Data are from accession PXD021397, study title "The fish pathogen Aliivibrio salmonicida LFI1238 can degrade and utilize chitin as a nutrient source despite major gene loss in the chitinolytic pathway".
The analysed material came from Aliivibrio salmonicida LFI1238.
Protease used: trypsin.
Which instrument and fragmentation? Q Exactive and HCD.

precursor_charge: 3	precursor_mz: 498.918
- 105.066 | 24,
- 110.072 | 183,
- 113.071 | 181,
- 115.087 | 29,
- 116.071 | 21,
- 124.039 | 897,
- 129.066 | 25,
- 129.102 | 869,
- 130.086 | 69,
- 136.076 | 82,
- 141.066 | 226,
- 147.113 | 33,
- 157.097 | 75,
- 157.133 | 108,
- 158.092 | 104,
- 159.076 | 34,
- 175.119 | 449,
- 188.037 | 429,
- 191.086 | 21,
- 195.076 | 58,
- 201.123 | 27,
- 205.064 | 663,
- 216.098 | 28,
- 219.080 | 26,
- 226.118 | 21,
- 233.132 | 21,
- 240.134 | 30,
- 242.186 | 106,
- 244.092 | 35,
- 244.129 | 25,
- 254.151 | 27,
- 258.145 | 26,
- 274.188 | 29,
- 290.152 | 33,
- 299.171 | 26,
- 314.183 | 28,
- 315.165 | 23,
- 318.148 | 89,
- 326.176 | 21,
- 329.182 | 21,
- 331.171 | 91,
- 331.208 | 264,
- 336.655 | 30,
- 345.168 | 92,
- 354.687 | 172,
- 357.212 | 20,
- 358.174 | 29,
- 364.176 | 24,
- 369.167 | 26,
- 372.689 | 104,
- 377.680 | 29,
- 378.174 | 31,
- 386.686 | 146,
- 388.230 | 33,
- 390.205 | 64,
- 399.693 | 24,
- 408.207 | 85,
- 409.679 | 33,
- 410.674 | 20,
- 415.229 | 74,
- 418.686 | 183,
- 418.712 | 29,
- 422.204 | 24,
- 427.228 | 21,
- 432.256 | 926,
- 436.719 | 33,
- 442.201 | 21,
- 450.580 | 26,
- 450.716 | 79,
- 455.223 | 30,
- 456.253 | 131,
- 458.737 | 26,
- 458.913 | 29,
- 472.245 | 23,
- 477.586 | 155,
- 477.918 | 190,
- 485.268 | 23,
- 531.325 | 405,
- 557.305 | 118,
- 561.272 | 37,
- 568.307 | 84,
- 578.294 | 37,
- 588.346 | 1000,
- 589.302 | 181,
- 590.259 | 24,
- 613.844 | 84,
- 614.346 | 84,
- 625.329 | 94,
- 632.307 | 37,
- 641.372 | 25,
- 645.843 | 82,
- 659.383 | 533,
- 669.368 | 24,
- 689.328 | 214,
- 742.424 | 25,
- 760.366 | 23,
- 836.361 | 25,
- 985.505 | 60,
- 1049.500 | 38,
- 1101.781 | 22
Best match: GM(ox)IKDQM(ox)AGVTGVR
Certainty: 99%
Close rivals: nothing close
Formula: C60H107N19O21S2 | Calculated monoisotopic mass: 1493.7330 Da | Bond coverage: 12 of 13 | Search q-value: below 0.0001 | Species: Aliivibrio salmonicida | Neutral mass: 1493.732 Da
Peak labels:
175.119: y1
274.188: y2
331.208: y3
432.256: y4
531.325: y5
588.346: y6
659.383: y7
1049.500: y10
589.302: y11++
645.843: y12++
205.064: b2
318.148: b3
561.272: b5
689.328: b6
345.168: b6++
836.361: b7
418.686: b7++
158.092: y1-NH3
314.183: y3-NH3
415.229: y4-NH3
641.372: y7-H2O
742.424: y8-CH4SO
458.737: y9-H2O++
985.505: y10-CH4SO
557.305: y11-CH4SO++
613.844: y12-CH4SO++
141.066: b2-CH4SO
254.151: b3-CH4SO
625.329: b6-CH4SO
336.655: b6-NH3++
409.679: b7-H2O++
290.152: a3
477.586: precursor-CH4SO+++
129.066: int AG
129.102: int GV-CO
157.097: int GV
159.076: int TG
191.086: int M(ox)A-CO
201.123: int VT
216.098: int DQ-CO
219.080: int M(ox)A
240.134: int GVT-H2O
242.186: int IK
244.092: int DQ
244.129: int KD
258.145: int GVT
315.165: int GVTG
329.182: int AGVT
357.212: int IKD
485.268: int IKDQ
477.918: precursor-CH4SO+++ M+1
614.346: y12-CH4SO++ M+1